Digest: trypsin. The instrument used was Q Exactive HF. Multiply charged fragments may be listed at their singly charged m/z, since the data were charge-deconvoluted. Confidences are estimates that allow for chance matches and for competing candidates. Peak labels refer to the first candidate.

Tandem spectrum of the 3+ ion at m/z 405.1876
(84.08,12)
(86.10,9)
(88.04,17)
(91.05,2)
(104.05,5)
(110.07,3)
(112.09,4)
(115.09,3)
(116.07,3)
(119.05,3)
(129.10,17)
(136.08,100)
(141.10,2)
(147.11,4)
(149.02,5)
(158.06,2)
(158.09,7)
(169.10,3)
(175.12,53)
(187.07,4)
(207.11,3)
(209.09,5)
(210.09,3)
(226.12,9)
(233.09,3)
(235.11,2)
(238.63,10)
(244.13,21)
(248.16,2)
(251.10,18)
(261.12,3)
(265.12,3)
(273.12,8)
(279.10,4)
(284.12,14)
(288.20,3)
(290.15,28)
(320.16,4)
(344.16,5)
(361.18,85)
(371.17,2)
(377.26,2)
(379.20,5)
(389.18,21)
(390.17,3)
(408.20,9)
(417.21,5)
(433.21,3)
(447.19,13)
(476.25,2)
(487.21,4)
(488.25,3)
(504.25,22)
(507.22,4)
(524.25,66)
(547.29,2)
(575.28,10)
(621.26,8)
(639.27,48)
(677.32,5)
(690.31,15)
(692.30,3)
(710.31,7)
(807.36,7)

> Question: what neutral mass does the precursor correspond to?
Computed: 1212.541 Da. Method: (m/z − 1.00728) × 3.

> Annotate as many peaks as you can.
175.12 y1 +R
290.15 y2 +D
361.18 y3 +A
524.25 y4 +Y
639.27 y5 +D
710.31 y6 +A
807.36 y7 +P
244.13 b2 +DK
504.25 b4 +YP
575.28 b5 +A
690.31 b6 +D
158.09 y1-NH3
273.12 y2-NH3
344.16 y3-NH3
507.22 y4-NH3
621.26 y5-H2O
692.30 y6-H2O
226.12 b2-H2O
389.18 b3-H2O
390.17 b3-NH3
487.21 b4-NH3
88.04 a1
379.20 a3
476.25 a4
547.29 a5
141.10 int. PA-CO
169.10 int. PA
187.07 int. AD
207.11 int. YA-CO
235.11 int. YA
251.10 int. DY-CO
261.12 int. YP
279.10 int. DY
284.12 int. PAD
447.19 int. YPAD
84.08 Imm-K-NH3
112.09 Imm-R-NH3
136.08 Imm-Y

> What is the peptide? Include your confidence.
DKYPADYADR (high)

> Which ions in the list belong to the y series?
y1, y2, y3, y4, y5, y6 and y7.

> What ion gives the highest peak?
Ion Imm-Y is the peak at m/z 136.08: the immonium ion of tyrosine.

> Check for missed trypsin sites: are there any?
Cleavage was missed after K2, for a total of 1.

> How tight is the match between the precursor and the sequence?
We calculate m/z 405.1876, so the error is -0.1 ppm.